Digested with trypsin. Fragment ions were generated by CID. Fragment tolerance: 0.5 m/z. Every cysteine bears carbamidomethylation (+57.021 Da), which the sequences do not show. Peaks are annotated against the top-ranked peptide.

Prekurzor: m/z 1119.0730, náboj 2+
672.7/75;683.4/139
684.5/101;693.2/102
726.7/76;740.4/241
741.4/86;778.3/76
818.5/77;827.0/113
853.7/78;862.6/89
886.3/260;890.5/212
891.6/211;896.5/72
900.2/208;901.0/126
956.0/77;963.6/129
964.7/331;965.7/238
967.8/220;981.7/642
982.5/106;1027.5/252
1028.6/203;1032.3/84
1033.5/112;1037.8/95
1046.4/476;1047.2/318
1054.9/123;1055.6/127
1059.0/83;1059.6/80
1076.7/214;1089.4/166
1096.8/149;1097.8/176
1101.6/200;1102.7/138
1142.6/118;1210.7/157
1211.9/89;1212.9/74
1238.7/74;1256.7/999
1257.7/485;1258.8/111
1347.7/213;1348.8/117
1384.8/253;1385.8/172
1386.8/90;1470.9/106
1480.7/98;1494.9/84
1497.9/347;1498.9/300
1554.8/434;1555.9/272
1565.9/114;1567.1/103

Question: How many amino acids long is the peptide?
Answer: Length: 19 residues.

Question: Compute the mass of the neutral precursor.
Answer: The m/z less the proton mass (1.00728), all multiplied by 2, is 2236.131 Da.

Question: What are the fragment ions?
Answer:
ion	m/z
y5	683.4
y6 +G	740.4
y7 +L	853.7
y9 +DQ	1096.8
y10 +N	1210.7
y11 +H	1347.7
y12 +F	1494.9
y13 +A	1565.9
b6	672.7
b8 +AF	890.5
b11 +HND	1256.7
b12 +Q	1384.8
b13 +L	1497.9
b14 +G	1554.8
b16^2+ +PF	900.2
b18^2+ +YE	1046.4
b11-18	1238.7
b13-17	1480.7
a8	862.6
y8 or b17^2+	981.7
y6 isotope	741.4
b11 isotope	1257.7
y11 isotope	1348.8
b12 isotope	1385.8
b13 isotope	1498.9
b14 isotope	1555.9
y13 isotope	1567.1

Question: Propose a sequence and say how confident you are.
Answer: ITLTSRAFHNDQLGPFYEK
Confidence: 99%